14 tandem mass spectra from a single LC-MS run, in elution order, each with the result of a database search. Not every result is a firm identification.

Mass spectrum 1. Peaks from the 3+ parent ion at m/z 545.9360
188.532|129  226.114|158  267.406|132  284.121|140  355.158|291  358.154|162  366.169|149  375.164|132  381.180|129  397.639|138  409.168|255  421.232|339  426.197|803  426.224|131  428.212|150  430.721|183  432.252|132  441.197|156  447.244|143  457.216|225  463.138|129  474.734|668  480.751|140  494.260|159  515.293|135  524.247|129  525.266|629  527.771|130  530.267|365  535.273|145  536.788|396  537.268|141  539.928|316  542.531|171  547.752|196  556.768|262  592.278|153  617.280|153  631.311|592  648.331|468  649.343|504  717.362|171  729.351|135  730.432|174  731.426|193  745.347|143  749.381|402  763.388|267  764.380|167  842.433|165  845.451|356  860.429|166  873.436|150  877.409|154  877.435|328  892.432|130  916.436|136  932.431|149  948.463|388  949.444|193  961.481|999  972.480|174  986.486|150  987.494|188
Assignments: 355.158 = b3, 409.168 = b4-NH3, 421.232 = y3, 426.197 = b4, 428.212 = int. QEAV, 474.734 = y8^2+, 525.266 = b5, 539.928 = parent-H2O^3+, 547.752 = y9-NH3^2+, 649.343 = y5, 745.347 = b7, 763.388 = y6, 873.436 = y7-H2O, 948.463 = y8
Candidate: PQEAVYGQNDIHHK - almost certain, 99%
Mods: none | Formula: C71H106N22O23 | Measured neutral mass: 1634.786 Da | Stretches of unproven order: P1-E3, D10-I11, H12-K14

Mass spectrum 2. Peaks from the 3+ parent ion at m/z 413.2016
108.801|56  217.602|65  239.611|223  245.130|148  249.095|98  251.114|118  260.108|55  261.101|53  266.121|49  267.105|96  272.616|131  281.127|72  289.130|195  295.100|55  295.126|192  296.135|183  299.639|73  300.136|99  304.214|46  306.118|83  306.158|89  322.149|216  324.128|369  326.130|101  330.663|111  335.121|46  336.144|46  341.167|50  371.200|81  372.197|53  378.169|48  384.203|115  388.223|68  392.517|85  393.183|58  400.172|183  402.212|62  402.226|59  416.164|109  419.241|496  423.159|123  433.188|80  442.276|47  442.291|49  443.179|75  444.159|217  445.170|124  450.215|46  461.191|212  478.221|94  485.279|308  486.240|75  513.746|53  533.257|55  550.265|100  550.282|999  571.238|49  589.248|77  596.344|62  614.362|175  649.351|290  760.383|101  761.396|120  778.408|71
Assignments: 245.130 = int. ML, 249.095 = int. EH-H2O, 267.105 = int. EH, 289.130 = y2-NH3, 295.126 = b4^2+, 296.135 = a2, 306.118 = b2-H2O, 306.158 = y2, 324.128 = b2, 336.144 = b5-NH3^2+, 402.212 = y3-NH3, 419.241 = y3, 433.188 = a3, 443.179 = b3-H2O, 461.191 = b3, 513.746 = y8-NH3^2+, 533.257 = y4-NH3, 550.282 = y4, 571.238 = b4-H2O, 589.248 = b4, 649.351 = y5, 760.383 = y6-NH3
Candidate: [Carbamidomethyl]-HEHQVMLMR - more likely than not, 65%; or H[Carbamidomethyl]EHQVMLMR - less likely, 5%
Measured neutral mass: 1236.583 Da

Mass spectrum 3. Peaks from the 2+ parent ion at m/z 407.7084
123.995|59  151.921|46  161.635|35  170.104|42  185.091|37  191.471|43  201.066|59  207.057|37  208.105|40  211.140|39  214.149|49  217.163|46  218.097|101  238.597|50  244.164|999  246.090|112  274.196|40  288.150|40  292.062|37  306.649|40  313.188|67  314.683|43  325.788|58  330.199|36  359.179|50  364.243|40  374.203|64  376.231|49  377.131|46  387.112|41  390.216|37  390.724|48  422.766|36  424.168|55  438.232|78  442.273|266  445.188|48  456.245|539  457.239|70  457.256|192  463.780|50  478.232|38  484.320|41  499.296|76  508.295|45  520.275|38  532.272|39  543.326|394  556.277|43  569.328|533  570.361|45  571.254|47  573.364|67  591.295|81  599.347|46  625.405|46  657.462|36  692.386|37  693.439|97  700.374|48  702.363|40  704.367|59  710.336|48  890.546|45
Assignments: 218.097 = a2, 244.164 = y2, 246.090 = b2, 438.232 = y4-H2O, 456.245 = y4, 569.328 = y5, 571.254 = b5, 700.374 = y6
Candidate: [Carbamidomethyl]-GMLPDPK - highly likely, 85%
Mods: carbamidomethylation on the N-terminus | Formula: C35H59N9O11S | Measured neutral mass: 813.402 Da | Stretches of unproven order: P4-D5, P6-K7

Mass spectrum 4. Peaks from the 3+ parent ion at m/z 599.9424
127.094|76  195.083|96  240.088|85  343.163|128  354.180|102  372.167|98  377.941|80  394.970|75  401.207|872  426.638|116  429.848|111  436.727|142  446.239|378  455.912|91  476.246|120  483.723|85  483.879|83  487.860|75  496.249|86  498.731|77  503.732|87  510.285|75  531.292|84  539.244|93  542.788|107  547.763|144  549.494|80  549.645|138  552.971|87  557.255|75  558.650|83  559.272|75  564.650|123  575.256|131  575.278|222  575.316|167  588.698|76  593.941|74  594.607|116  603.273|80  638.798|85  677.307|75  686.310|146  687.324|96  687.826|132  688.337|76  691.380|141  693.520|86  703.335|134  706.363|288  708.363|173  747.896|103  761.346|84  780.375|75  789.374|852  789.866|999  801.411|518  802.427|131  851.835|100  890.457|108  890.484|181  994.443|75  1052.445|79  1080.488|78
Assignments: 343.163 = y6-H2O^2+, 446.239 = y4, 539.244 = b9-H2O^2+, 575.278 = y5, 593.941 = parent-H2O^3+, 603.273 = b10-H2O^2+, 686.310 = y6-NH3, 687.324 = y11^2+, 687.826 = y11^2+ M+1, 703.335 = y6, 780.375 = y13-H2O^2+, 789.374 = y13^2+, 994.443 = b8, 1080.488 = y9
Candidate: GYGFVH[Carbamidomethyl]FETQEAAER - less likely, 35%
Measured neutral mass: 1796.805 Da

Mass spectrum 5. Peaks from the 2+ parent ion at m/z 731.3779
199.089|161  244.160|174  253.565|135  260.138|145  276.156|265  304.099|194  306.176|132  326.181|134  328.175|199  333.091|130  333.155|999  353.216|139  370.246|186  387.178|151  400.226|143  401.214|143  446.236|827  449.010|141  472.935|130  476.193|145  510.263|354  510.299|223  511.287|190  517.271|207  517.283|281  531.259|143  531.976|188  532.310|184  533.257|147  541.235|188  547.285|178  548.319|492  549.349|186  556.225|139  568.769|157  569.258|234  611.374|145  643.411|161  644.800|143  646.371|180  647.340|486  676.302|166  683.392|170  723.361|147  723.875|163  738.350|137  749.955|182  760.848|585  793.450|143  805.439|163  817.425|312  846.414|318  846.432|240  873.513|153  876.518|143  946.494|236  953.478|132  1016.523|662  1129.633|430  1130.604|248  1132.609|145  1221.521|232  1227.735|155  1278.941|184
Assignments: 276.156 = y2, 333.155 = b2, 446.236 = b3, 517.271 = b4, 533.257 = y4, 846.414 = y7, 1016.523 = y9
Candidate: [Carbamidomethyl]-FQLAVEALEQEK - about even, 55%
Measured neutral mass: 1460.741 Da

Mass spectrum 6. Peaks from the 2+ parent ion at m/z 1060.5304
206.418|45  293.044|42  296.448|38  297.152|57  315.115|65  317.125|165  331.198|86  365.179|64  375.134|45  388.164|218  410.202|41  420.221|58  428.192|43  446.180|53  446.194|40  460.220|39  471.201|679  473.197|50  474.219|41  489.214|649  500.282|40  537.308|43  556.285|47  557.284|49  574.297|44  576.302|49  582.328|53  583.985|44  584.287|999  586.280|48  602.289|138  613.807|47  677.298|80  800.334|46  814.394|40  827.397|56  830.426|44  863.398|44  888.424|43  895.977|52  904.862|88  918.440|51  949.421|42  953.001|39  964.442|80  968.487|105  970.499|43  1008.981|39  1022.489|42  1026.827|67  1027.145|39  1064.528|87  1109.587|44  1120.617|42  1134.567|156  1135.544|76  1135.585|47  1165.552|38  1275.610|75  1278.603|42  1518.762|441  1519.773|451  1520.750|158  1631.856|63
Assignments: 317.125 = b2, 331.198 = y3, 388.164 = b3, 471.201 = b4-H2O, 489.214 = b4, 574.297 = a5, 584.287 = b5-H2O, 602.289 = b5, 677.298 = y5, 863.398 = y7, 964.442 = y8, 968.487 = b9-H2O, 1134.567 = y10, 1518.762 = y14, 1519.773 = y14 M+1, 1631.856 = y15
Candidate: [Carbamidomethyl]-VC[Carbamidomethyl]ATLPSTVAVTSVC[Carbamidomethyl]WSPK - highly likely, 90%
Mods: carbamidomethylation on the N-terminus, carbamidomethylation on C2 and carbamidomethylation on C15 | Formula: C92H150N24O29S2 | Measured neutral mass: 2119.046 Da | Stretches of unproven order: V1-C2, P6-V9, A10-V11, S13-V14, C15-W16, S17-K19

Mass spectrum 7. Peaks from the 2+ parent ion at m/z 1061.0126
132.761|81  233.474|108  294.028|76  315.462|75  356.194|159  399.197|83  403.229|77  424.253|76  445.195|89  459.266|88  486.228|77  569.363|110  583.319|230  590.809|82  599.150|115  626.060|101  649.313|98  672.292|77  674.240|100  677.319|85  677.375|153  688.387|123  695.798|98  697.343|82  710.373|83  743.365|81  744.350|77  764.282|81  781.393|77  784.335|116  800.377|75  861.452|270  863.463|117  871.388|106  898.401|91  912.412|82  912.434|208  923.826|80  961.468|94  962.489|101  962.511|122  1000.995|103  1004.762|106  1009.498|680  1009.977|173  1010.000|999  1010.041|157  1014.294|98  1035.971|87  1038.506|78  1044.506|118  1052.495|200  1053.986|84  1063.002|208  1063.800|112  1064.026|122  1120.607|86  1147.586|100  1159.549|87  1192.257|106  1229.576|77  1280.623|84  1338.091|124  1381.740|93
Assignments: 356.194 = b3, 459.266 = y4, 583.319 = b5, 677.375 = y6, 743.365 = b6, 800.377 = b7, 861.452 = y8, 962.511 = y9, 1052.495 = parent-NH3^2+
Candidate: [Carbamidomethyl]-LQGINC[Carbamidomethyl]GPDFTPSFANLGR - about even, 40%
Measured neutral mass: 2120.011 Da

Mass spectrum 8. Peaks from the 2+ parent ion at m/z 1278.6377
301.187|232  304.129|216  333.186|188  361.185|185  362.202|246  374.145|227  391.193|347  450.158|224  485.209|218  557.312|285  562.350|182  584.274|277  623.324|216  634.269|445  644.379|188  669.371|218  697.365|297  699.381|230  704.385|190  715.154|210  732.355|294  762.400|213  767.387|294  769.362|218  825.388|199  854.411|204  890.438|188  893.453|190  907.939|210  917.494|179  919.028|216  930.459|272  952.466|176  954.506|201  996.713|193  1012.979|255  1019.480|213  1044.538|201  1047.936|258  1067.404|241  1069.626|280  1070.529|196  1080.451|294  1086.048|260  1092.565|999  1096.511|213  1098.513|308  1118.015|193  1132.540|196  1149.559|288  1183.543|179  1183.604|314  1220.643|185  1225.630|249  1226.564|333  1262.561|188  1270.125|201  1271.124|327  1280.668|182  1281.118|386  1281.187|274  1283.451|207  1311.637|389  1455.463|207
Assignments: 301.187 = y3, 374.145 = b3, 557.312 = y6, 584.274 = b5, 669.371 = a6, 697.365 = b6, 704.385 = y7, 767.387 = b7-NH3, 930.459 = y21^2+, 954.506 = b9, 1183.604 = y14, 1270.125 = parent-NH3^2+, 1311.637 = y16
Candidate: VC[Carbamidomethyl]NPIISGLYQGAGGPGPGGFGAQGPK - more likely than not, 75%
Measured neutral mass: 2555.261 Da

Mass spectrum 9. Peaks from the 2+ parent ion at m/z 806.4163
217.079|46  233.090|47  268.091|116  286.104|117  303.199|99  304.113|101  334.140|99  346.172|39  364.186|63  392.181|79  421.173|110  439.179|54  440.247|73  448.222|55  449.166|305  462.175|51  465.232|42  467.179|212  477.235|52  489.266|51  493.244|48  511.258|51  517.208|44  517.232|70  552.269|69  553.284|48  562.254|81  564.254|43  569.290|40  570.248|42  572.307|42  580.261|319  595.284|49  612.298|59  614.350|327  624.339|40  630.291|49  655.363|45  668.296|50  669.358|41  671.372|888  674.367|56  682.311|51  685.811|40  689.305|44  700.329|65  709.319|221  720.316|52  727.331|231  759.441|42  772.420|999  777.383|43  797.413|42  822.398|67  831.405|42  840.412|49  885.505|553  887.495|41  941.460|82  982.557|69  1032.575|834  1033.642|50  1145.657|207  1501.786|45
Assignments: 217.079 = b2, 286.104 = b3-H2O, 304.113 = b3, 364.186 = int. SYL, 449.166 = b4-H2O, 465.232 = int. TSYL, 467.179 = b4, 511.258 = int. SYLF, 552.269 = a5, 562.254 = b5-H2O, 580.261 = b5, 614.350 = y5, 671.372 = y6, 709.319 = b6-H2O, 727.331 = b6, 772.420 = y7, 797.413 = parent-H2O^2+, 822.398 = b7-H2O, 840.412 = b7, 885.505 = y8, 941.460 = b8, 1032.575 = y9, 1145.657 = y10
Candidate: DTSYLFITGPD[Carbamidomethyl]VVK - about even, 55%; or DTSYLFITGPDVVK[Carbamidomethyl] - less likely, 10%
Measured neutral mass: 1610.818 Da

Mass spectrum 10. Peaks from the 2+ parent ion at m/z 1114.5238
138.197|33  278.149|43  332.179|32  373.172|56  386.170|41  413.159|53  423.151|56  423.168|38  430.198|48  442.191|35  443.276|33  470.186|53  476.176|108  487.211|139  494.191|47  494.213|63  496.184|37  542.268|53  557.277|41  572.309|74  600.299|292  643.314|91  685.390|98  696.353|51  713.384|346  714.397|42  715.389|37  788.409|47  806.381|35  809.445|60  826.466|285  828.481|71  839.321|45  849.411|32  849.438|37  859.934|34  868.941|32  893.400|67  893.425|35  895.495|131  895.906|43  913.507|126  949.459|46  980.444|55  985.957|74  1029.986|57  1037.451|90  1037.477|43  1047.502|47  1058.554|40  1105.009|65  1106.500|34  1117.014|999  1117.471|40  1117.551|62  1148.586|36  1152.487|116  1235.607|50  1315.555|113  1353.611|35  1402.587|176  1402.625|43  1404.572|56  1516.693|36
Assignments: 278.149 = y2, 373.172 = b3, 423.151 = int. SYDG, 430.198 = b4, 487.211 = b5, 542.268 = y4, 600.299 = b6, 643.314 = y5, 685.390 = a7, 713.384 = b7, 806.381 = y6, 826.466 = b8, 893.400 = y7, 895.495 = b9-H2O, 913.507 = b9, 980.444 = y8, 985.957 = y18^2+, 1037.451 = y9, 1058.554 = b10-H2O, 1152.487 = y10, 1315.555 = y11, 1402.587 = y12
Candidate: [Carbamidomethyl]-LSDGGLLLSYDGSSYTTYMK - more likely than not, 75%
Measured neutral mass: 2227.033 Da

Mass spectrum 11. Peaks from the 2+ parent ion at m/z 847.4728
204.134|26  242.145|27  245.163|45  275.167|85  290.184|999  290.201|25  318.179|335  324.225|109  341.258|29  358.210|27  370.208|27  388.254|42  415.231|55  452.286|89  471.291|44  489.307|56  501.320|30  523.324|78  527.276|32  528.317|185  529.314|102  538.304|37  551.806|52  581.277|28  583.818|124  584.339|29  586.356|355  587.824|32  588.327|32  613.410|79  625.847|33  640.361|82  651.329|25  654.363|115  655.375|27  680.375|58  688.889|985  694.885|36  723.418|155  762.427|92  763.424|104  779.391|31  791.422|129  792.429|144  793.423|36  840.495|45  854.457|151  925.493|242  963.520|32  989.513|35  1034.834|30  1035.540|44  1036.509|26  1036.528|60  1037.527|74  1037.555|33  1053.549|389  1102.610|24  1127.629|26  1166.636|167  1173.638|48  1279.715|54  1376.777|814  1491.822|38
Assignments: 204.134 = y2, 275.167 = y3, 290.184 = a2, 318.179 = b2, 324.225 = int. PLI, 358.210 = int. FPL, 388.254 = y4, 415.231 = b3, 452.286 = int. PLIQ, 471.291 = y5-H2O, 489.307 = y5, 523.324 = int. PLIQA, 527.276 = y10^2+, 528.317 = b4, 583.818 = y11^2+, 586.356 = y6, 640.361 = y12^2+, 654.363 = int. PLIQAM, 680.375 = y13-NH3^2+, 688.889 = y13^2+, 723.418 = y7, 762.427 = y14^2+, 840.495 = b7, 854.457 = y8, 925.493 = y9, 1035.540 = y10-H2O, 1036.528 = y10-NH3, 1037.527 = y10-NH3 M+1, 1053.549 = y10, 1166.636 = y11, 1279.715 = y12, 1376.777 = y13
Candidate: [Carbamidomethyl]-LFPLIQAMHPTLAGK - highly likely, 85%
Mods: carbamidomethylation on the N-terminus | Formula: C79H128N20O19S | Measured neutral mass: 1692.931 Da | Stretches of unproven order: G14-K15

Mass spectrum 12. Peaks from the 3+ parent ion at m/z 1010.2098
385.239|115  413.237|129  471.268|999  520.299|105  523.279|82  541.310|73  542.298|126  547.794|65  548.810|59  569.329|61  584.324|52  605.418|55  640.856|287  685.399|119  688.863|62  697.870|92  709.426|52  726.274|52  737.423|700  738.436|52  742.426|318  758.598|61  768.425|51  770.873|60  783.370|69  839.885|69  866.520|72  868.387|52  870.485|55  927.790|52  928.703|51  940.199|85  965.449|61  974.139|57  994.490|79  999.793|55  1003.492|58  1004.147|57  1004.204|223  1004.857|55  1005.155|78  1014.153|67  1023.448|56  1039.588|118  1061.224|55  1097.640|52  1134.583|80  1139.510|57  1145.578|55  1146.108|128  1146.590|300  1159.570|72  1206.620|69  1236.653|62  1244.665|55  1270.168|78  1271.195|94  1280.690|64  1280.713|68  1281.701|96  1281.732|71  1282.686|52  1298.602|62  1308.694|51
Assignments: 413.237 = b4, 471.268 = y4, 520.299 = y10^2+, 523.279 = b5-H2O, 548.810 = y11^2+, 569.329 = int. PSLGTI, 640.856 = y13^2+, 685.399 = y6, 688.863 = y14-H2O^2+, 697.870 = y14^2+, 709.426 = a7, 737.423 = b7, 742.426 = y7, 1004.204 = parent-NH3^3+, 1039.588 = y10, 1146.108 = y22^2+, 1280.690 = y13, 1281.701 = y13 M+1
Candidate: ELGIQPVPLQTITNENPSGPSLGTIPQAR isolated at M+1 - more likely than not, 70%; or ELGIQPVPLQTITN[Deamidated]ENPSGPSLGTIPQAR - less likely, 10%
Measured neutral mass: 3027.608 Da (M+1 peak)

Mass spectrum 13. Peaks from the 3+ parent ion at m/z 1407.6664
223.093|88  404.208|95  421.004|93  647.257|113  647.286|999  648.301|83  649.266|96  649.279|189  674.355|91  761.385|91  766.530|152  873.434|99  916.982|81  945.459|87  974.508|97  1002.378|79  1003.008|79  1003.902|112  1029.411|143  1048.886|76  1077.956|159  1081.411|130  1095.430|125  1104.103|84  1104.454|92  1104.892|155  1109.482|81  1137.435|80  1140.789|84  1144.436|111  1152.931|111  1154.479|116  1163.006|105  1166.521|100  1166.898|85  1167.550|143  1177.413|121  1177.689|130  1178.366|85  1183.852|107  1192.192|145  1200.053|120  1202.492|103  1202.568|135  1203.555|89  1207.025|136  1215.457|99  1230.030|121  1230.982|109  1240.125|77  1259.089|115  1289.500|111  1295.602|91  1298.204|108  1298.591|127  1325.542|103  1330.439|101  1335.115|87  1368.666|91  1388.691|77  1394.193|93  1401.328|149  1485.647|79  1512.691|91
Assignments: 647.286 = y5, 873.434 = y7, 945.459 = y17^2+, 974.508 = y8, 1202.568 = y22^2+, 1401.328 = parent-H2O^3+, 1485.647 = b12
Candidate: LITEENEEEHNFFLAPGTC[Carbamidomethyl]VVDTGITNSQTLIPDC[Carbamidomethyl]QK isolated at M+1 - about even, 50%
Measured neutral mass: 4219.977 Da (M+1 peak)

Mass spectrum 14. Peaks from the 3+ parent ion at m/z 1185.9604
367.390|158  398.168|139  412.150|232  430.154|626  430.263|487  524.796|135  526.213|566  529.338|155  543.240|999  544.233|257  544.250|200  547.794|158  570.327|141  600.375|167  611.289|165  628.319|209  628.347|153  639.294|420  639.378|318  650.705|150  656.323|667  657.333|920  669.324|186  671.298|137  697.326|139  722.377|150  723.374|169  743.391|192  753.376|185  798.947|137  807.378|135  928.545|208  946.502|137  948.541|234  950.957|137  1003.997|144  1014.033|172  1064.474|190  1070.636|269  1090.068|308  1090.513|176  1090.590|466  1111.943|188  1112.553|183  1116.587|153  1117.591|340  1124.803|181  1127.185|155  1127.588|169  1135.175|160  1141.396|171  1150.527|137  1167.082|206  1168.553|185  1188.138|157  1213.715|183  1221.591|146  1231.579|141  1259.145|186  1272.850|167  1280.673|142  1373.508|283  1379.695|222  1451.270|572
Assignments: 412.150 = b4-H2O, 430.154 = b4, 430.263 = y4, 529.338 = y5, 543.240 = b5, 600.375 = y6, 656.323 = b6, 753.376 = b7, 928.545 = y9, 1070.636 = y11, 1090.068 = y22^2+, 1280.673 = y26-NH3^2+
Candidate: [Carbamidomethyl]-GGEELLPPESTPIPANLSQNLEAAAATQVAVSVPK - about even, 40%
Measured neutral mass: 3554.859 Da

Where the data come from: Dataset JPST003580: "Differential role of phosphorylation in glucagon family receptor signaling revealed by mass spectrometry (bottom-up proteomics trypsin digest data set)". The biological material was derived from Homo sapiens. The sample: strain: FreeStyle 293-F; material: cells; treatment: biotinylated GCGR antagonist; dose: 1 µM; time: 10 min. The proteins were cleaved with trypsin.